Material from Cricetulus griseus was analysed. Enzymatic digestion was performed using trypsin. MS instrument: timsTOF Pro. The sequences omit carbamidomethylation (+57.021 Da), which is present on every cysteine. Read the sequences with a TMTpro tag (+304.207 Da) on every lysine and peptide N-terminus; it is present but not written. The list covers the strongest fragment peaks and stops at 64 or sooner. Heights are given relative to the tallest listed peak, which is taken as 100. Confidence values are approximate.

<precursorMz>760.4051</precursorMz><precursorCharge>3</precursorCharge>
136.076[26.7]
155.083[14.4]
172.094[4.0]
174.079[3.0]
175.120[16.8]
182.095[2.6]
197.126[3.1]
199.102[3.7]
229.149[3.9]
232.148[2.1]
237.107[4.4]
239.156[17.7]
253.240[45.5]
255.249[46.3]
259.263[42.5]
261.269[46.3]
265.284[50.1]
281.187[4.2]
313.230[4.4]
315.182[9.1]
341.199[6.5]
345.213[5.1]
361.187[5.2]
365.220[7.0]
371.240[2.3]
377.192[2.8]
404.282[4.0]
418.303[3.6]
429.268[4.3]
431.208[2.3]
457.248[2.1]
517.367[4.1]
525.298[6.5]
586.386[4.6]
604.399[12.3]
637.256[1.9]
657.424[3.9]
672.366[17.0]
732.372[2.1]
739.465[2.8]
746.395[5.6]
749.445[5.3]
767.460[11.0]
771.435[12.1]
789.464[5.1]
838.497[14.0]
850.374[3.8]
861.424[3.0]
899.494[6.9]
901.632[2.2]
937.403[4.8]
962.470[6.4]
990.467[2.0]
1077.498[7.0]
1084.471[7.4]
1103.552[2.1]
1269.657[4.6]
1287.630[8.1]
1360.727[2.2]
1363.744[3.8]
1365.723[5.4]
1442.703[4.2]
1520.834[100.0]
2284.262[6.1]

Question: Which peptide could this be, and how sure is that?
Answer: VLSYAPGPLDTDMQQLAR - 0.99

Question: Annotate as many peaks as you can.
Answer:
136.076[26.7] [Imm-Y]
155.083[14.4] [n/a]
172.094[4.0] [n/a]
174.079[3.0] [n/a]
175.120[16.8] [y1]
182.095[2.6] [n/a]
197.126[3.1] [n/a]
199.102[3.7] [n/a]
229.149[3.9] [n/a]
232.148[2.1] [n/a]
237.107[4.4] [n/a]
239.156[17.7] [n/a]
253.240[45.5] [n/a]
255.249[46.3] [n/a]
259.263[42.5] [n/a]
261.269[46.3] [n/a]
265.284[50.1] [n/a]
281.187[4.2] [n/a]
313.230[4.4] [n/a]
315.182[9.1] [n/a]
341.199[6.5] [n/a]
345.213[5.1] [n/a]
361.187[5.2] [n/a]
365.220[7.0] [n/a]
371.240[2.3] [n/a]
377.192[2.8] [n/a]
404.282[4.0] [b1]
418.303[3.6] [n/a]
429.268[4.3] [n/a]
431.208[2.3] [n/a]
457.248[2.1] [n/a]
517.367[4.1] [b2]
525.298[6.5] [n/a]
586.386[4.6] [b3-18]
604.399[12.3] [b3]
637.256[1.9] [n/a]
657.424[3.9] [n/a]
672.366[17.0] [n/a]
732.372[2.1] [n/a]
739.465[2.8] [a4]
746.395[5.6] [y6]
749.445[5.3] [b4-18]
767.460[11.0] [b4]
771.435[12.1] [n/a]
789.464[5.1] [n/a]
838.497[14.0] [b5]
850.374[3.8] [n/a]
861.424[3.0] [y7]
899.494[6.9] [n/a]
901.632[2.2] [n/a]
937.403[4.8] [n/a]
962.470[6.4] [y8]
990.467[2.0] [n/a]
1077.498[7.0] [y9]
1084.471[7.4] [n/a]
1103.552[2.1] [n/a]
1269.657[4.6] [n/a]
1287.630[8.1] [y11]
1360.727[2.2] [n/a]
1363.744[3.8] [n/a]
1365.723[5.4] [n/a]
1442.703[4.2] [n/a]
1520.834[100.0] [n/a]
2284.262[6.1] [n/a]
Likely co-fragmented peptide: GYFVQPTVFSNVTDDMR [z=3] - 525.298 (b2), 637.256 (y5), 672.366 (b3), 771.435 (b4), 850.374 (y7), 899.494 (b5), 937.403 (y8), 1084.471 (y9)